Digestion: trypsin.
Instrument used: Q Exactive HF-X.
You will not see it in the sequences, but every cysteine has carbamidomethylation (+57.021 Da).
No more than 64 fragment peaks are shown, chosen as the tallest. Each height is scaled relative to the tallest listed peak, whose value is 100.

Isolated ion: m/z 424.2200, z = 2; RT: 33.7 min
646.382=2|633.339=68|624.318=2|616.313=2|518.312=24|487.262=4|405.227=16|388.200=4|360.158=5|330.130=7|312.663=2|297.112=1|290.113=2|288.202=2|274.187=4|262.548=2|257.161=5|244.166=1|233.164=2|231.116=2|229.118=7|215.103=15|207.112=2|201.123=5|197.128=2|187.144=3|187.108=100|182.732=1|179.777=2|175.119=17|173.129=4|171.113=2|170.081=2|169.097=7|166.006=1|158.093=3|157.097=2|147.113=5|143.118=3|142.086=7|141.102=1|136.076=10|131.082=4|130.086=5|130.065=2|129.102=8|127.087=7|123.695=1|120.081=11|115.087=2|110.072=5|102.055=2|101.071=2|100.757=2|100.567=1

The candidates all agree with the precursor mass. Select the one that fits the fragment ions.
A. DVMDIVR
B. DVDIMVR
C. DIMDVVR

DVDIMVR (B).

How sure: 99%
Marked peaks:
158.09 → y1-NH3
175.12 → y1
187.11 → a2
201.12 → internal DI-CO
215.10 → b2
229.12 → internal DI
231.12 → internal MV
257.16 → y2-NH3
274.19 → y2
330.13 → b3
360.16 → internal DIM
388.20 → y3-NH3
405.23 → y3
518.31 → y4
616.31 → y5-NH3
633.34 → y5